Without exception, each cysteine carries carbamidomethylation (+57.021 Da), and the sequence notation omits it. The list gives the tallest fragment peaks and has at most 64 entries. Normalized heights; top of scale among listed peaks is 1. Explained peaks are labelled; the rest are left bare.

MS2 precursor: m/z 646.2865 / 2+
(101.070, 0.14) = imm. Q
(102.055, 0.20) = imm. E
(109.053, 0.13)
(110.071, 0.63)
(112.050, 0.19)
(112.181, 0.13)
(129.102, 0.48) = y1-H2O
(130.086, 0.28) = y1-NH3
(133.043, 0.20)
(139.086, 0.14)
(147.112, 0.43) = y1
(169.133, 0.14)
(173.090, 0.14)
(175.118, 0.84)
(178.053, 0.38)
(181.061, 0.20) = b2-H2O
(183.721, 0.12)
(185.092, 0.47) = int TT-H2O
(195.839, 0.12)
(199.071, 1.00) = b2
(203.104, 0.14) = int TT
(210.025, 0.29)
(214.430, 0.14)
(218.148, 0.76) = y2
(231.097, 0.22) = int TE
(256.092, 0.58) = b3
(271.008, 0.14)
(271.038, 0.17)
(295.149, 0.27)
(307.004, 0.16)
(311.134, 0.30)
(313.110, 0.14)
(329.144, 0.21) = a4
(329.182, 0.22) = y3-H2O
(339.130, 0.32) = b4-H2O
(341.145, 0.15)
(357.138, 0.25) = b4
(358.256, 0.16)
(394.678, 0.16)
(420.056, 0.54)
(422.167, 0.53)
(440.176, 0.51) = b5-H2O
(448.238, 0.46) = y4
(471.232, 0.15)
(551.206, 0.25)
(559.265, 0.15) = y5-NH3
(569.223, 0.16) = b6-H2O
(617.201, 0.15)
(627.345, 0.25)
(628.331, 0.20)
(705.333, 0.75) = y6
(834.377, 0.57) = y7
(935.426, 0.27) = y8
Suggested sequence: TN[Ammonia-loss]GTTEEQTEAK 75%
Observed mass: 1290.558 Da

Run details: Source organism: Mus musculus. The sample: strain: C57BL/6J; material: testis; time: 8 weeks of age; extract: calmodulin immunoprecipitation eluate. Proteins were digested with trypsin. Spectrometer: Q Exactive HF. The software merged each recognised isotope cluster into one peak at charge 1.